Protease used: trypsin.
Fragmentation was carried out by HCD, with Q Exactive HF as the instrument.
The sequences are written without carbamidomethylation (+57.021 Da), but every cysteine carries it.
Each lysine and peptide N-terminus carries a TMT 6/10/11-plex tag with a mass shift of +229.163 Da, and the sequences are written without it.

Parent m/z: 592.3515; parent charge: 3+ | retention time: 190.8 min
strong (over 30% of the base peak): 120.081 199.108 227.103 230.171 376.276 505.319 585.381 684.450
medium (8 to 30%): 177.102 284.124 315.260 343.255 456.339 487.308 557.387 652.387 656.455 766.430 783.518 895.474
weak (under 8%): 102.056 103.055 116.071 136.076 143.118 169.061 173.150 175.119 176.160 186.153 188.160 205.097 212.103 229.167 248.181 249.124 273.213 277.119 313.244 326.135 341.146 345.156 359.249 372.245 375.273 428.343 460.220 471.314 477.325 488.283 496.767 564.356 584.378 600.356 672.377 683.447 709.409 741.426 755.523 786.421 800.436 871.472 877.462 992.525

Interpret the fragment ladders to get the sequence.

Charge 3+ and m/z 592.3515 put the neutral mass of the precursor at 1774.033 Da.

The y ladder begins at 19.018 (water plus a proton) and is read from the C-terminus:
y1 376.276: +357.258 = K(+229.16)
y2 505.319: +129.043 = E
y3 652.387: +147.068 = F
y4 709.409: +57.022 = G
y5 766.430: +57.021 = G
y6 895.474: +129.044 = E
y7 992.525: +97.051 = P
End of the y ladder to MH+: 782.51 = an open gap

Stepping through the b ions from the N-terminus, beginning from a proton (1.007):
b1 343.255: +342.248 = L/I with the terminal +229.16
b2 456.339: +113.084 = L/I
b3 585.381: +129.042 = E
b4 684.450: +99.069 = V
b5 783.518: +99.068 = V

The peptide comes out as ILEVVPEGGFEK, calculated mass 1774.028 Da. The steps do not tell L from I, so the letters chosen there are not shown by the ladders.

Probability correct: 0.99
Ion assignments: {"102.056": "Imm-E", "120.081": "Imm-F", "177.102": "int(GF-CO)", "199.108": "int(PE-CO)", "205.097": "int(GF)", "227.103": "int(PE)", "230.171": "intact tag", "249.124": "int(FE-CO)", "277.119": "int(FE)", "284.124": "int(PEG)", "315.260": "a1", "341.146": "int(PEGG)", "343.255": "b1", "359.249": "y1-NH3", "376.276": "y1", "428.343": "a2", "456.339": "b2", "487.308": "y2-H2O", "496.767": "y7++", "505.319": "y2", "557.387": "a3", "585.381": "b3", "652.387": "y3", "656.455": "a4", "684.450": "b4", "709.409": "y4", "755.523": "a5", "766.430": "y5", "783.518": "b5", "877.462": "y6-H2O", "895.474": "y6", "992.525": "y7"}